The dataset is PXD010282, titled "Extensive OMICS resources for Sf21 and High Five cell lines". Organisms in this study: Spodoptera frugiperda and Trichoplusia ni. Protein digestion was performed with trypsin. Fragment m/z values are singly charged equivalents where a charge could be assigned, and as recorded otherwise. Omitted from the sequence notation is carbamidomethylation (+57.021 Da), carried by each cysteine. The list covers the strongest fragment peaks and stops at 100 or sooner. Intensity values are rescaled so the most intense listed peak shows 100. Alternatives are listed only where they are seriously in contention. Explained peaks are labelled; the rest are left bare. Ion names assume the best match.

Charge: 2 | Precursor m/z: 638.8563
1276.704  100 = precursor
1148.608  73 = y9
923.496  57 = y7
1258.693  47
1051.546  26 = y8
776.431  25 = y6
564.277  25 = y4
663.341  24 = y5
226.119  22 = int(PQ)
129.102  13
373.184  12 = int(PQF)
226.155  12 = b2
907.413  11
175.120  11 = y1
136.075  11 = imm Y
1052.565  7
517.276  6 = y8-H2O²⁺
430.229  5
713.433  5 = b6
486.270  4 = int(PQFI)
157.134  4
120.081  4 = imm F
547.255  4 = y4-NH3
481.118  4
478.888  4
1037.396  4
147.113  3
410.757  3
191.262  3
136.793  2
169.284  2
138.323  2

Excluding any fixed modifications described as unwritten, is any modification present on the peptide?
No, none to report.

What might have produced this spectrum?
1) KPQFIVPYER | very high

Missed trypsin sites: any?
It has none.

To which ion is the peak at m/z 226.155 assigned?
m/z: 226.155 | Ion: b2 | Description: the first 2 residues (KP), charge 1+

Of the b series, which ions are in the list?
b2 and b6.

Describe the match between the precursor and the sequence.
A theoretical m/z of 638.8561 puts the error at +0.4 ppm.